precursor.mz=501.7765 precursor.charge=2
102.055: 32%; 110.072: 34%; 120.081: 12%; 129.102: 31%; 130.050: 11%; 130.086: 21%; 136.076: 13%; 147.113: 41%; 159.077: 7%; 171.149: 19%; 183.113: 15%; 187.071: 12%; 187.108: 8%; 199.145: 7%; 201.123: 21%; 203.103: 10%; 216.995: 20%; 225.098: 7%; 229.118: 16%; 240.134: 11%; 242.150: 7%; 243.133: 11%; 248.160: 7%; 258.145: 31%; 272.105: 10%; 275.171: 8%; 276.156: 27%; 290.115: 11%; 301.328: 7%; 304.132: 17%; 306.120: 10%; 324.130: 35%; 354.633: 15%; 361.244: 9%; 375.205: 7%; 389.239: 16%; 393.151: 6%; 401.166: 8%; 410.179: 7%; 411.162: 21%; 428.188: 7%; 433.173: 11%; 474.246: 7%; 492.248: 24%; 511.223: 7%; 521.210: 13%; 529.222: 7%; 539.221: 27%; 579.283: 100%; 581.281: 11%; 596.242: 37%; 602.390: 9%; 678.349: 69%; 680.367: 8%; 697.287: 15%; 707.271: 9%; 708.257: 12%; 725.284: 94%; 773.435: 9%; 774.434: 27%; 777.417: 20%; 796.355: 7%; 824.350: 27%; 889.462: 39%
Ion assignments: 147.113 y1, 248.160 y2, 361.244 y3, 602.390 y5, 774.434 y7, 889.462 y8, 229.118 b2, 401.166 b4, 129.102 y1-H2O, 130.086 y1-NH3, 201.123 a2, 258.145 a3
Candidate: IN[Deamidated]GDLQITK
How sure: near certain
Modifications: deamidation on N2 | Molecular formula: C43H75N11O16 | Theoretical neutral mass: 1001.5393 Da | Precursor mass error: -0.9 ppm | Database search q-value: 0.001 | Measured neutral mass: 1001.538 Da | Stretches of unproven order: G3-D4, L5-Q6

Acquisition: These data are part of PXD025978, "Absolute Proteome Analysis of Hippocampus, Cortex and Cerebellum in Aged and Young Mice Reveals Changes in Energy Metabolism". Species: Mus musculus. Recorded for this sample: strain: C57BL/10J; extract: SDS lysate, MED FASP LysC and trypsin digest. The digesting enzyme was trypsin. These are HCD spectra acquired on Q Exactive HF.